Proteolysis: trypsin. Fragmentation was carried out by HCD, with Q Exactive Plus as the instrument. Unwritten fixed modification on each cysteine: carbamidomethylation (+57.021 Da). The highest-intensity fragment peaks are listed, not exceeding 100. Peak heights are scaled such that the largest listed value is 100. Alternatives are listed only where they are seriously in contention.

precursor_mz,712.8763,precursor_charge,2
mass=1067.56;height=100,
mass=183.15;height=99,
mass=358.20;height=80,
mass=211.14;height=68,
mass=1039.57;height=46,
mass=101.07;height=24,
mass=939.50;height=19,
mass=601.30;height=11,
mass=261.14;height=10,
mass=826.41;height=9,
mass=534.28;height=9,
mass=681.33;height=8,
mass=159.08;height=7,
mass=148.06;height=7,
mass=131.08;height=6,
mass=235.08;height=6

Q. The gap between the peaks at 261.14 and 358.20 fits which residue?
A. Gap 97.06: proline (P), residue mass 97.05.

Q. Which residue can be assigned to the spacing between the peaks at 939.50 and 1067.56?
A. The spacing of 128.06 matches glutamine (Q), whose residue mass is 128.06.

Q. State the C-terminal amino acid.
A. E = glutamate.

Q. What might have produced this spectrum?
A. {"SAQSARPQLQPIE": "very strong, 99%"}

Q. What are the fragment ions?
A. Imm-Q = 101.07, a2 = 131.08, y1 = 148.06, b2 = 159.08, internal PI-CO = 183.15, internal PI = 211.14, y2 = 261.14, y3 = 358.20, b10^2 = 534.28, b6 = 601.30, b7-NH3 = 681.33, b9 = 939.50, a10 = 1039.57, b10 = 1067.56

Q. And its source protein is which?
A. Cell division protein FtsZ (ftsZ, B8H080), residues 475 to 487.

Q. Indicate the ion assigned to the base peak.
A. That's b10 at m/z 1067.56, in other words the first 10 residues (SAQSARPQLQ), charge 1+.